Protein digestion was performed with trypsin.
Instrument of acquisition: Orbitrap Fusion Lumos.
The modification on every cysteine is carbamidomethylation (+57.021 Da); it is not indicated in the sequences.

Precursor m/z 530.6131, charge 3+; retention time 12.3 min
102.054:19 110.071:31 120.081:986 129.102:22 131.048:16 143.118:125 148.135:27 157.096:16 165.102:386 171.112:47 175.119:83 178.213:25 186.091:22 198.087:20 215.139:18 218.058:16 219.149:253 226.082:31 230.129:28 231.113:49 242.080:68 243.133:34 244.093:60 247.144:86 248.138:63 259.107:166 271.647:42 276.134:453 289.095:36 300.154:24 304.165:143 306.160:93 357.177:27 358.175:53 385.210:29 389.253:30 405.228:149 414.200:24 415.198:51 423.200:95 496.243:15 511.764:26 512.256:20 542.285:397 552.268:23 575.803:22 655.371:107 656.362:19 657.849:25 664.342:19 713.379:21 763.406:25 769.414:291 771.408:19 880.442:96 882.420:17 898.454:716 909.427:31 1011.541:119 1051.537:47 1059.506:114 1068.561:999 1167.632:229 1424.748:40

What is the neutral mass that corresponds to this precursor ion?
That works out to 1588.817 Da: (m/z − 1.00728) × 3.

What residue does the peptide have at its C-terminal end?
R = arginine.

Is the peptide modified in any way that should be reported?
Nope.

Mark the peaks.
y9 (1068.56); imm F (120.08); y7 (898.45); b2 (276.13); y4 (542.29); y6 (769.41); int FV-CO (219.15); y10 (1167.63); b2-NH3 (259.11); y3 (405.23); int FVG (304.17); int GI-CO (143.12); y8 (1011.54); y5 (655.37); y7-H2O (880.44); b3 (423.20); y2 (306.16); int FV (247.14); y1 (175.12); a2 (248.14); int EN (244.09); y9-NH3 (1051.54); int GI (171.11); y4(2+) (271.65); y12-H2O (1424.75); int IE (243.13); int EN-H2O (226.08); imm H (110.07); y6(2+) (385.21); int IEN (357.18); y11(2+) (657.85); int GIE (300.15); int GIEN (414.20); int VG-CO (129.10); y10-NH3(2+) (575.80); imm E (102.05); int IE-CO (215.14); int VG (157.10)

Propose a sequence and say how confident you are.
FQFVGIENIHVMR
Match probability: 0.99

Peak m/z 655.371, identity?
Ion y5 is the peak at m/z 655.371: the last 5 residues (IHVMR), charge 1+.

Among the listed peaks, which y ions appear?
y1, y2, y3, y4, y5, y6, y7, y8, y9, y10 and y11.